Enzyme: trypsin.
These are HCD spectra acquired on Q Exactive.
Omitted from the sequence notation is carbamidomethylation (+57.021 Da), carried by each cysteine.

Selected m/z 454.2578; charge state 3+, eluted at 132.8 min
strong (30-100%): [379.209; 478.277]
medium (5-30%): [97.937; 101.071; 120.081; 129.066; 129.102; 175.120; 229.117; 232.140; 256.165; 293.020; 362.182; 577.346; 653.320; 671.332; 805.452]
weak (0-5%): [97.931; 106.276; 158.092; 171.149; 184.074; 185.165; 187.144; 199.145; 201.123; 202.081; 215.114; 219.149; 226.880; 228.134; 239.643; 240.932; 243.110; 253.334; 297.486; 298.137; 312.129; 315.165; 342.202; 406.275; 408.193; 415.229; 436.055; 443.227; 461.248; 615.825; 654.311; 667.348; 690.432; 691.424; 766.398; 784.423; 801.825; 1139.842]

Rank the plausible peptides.
- GANSLLDLVVFGR - 99%

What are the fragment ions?
101.071 [a_2]; 120.081 [imm. F]; 129.066 [b_2]; 158.092 [y_1-NH3]; 171.149 [int(VV-CO)]; 175.120 [y_1]; 184.074 [int(NS-H2O)]; 199.145 [int(VV)]; 201.123 [int(SL)]; 202.081 [int(NS)]; 215.114 [a_3]; 229.117 [int(LD)]; 232.140 [y_2]; 239.643 [y_4²⁺]; 243.110 [b_3]; 312.129 [b_4-H2O]; 315.165 [int(NSL)]; 342.202 [int(LLD)]; 362.182 [y_3-NH3]; 379.209 [y_3]; 415.229 [a_5]; 443.227 [b_5]; 461.248 [y_4-NH3]; 478.277 [y_4]; 577.346 [y_5]; 653.320 [b_7-H2O]; 654.311 [b_7-NH3]; 671.332 [b_7]; 690.432 [y_6]; 766.398 [b_8-H2O]; 784.423 [b_8]; 805.452 [y_7]